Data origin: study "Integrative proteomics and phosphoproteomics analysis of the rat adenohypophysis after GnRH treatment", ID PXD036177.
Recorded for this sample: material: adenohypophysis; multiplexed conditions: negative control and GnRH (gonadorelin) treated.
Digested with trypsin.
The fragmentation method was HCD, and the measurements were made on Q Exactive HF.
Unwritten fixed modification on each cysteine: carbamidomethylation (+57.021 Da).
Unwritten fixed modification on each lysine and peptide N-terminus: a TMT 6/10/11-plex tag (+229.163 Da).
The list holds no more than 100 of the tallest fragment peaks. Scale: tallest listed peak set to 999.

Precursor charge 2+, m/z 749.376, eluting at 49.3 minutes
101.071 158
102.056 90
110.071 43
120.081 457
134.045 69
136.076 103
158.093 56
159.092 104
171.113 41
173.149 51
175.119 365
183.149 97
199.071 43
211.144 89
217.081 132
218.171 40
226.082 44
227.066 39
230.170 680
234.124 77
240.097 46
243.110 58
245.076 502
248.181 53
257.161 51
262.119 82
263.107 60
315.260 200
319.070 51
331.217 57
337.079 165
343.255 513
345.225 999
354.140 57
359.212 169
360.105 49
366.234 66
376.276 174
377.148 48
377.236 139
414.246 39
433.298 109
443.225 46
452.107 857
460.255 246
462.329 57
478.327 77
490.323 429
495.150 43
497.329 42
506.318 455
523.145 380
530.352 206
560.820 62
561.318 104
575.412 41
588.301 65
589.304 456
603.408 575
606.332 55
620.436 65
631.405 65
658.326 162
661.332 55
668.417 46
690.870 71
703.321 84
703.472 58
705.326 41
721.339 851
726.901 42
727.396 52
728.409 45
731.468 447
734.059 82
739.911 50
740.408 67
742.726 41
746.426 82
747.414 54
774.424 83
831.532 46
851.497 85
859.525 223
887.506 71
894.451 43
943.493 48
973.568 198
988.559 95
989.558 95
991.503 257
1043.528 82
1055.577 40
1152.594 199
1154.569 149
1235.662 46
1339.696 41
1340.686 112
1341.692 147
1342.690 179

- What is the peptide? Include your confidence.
  FLLQQNFDED
Posterior probability: 99%
Alternatives: none in contention

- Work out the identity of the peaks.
  y1 = 134.045; b1 = 377.236; b2 = 490.323; b3 = 603.408; b4 = 731.468; b5 = 859.525; b6 = 973.568; b8 = 1235.662; y2-18 = 245.076; y3-18 = 360.105; a2 = 462.329; a3 = 575.412; a4 = 703.472; a5 = 831.532; internal-NFD = 377.148; immonium Q = 101.071; immonium E = 102.056; immonium F = 120.081; intact tag = 230.170

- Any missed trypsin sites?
  None.

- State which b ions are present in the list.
  b1, b2, b3, b4, b5, b6 and b8.

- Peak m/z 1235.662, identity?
  The peak at m/z 1235.662 is b8: the first 8 residues (FLLQQNFD), charge 1+.

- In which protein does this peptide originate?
  UV excision repair protein RAD23 homolog B (Rad23b, Q4KMA2), residues 406 to 415.